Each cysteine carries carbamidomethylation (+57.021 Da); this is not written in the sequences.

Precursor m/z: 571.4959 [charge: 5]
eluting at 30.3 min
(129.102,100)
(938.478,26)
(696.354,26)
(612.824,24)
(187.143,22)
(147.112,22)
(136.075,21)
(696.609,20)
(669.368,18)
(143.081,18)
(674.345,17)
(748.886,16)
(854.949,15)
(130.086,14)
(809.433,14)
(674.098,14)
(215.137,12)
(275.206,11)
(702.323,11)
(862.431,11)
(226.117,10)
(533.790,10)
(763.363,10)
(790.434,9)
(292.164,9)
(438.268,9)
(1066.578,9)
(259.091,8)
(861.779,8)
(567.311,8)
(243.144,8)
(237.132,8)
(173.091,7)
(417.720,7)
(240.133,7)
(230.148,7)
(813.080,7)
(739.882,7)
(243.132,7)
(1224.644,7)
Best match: AAEKNM[+15.9949]EINKEELLGTKEIEEYKK 99%
Molecular formula: C123H205N31O44S
Calculated mass: 2852.4477 Da
Precursor mass error: -1.6 ppm
From protein: Small ribosomal subunit protein mS35 (MRPS35, P82673)
Residues: 271-294
Protein's organism: Homo sapiens
Measured neutral mass: 2852.443 Da
Peaks accounted for: 129.102: y1-H2O; 130.086: y1-NH3; 136.075: Y immonium; 143.081: b2; 147.112: y1; 215.137: internal EI-CO; 230.148: internal TK; 243.132: internal EI; 243.144: internal KN; 259.091: internal EE; 275.206: y2; 292.164: internal YK; 438.268: y3; 533.790: y8++; 567.311: y4; 612.824: y10++; 669.368: y11++; 696.354: y5; 702.323: b12++; 790.434: y13++; 809.433: y6; 854.949: y14++; 938.478: y7; 1066.578: y8; 1224.644: y10

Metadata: Taxon: Homo sapiens. Experimental condition: clinical group: histologically normal; time: fetal; material: heart; extract: basic reversed-phase peptide fractionation; method: basic reversed-phase fractionation, LTQ Orbitrap Elite; fraction: 26. Protease used: trypsin. The method of fragmentation was HCD.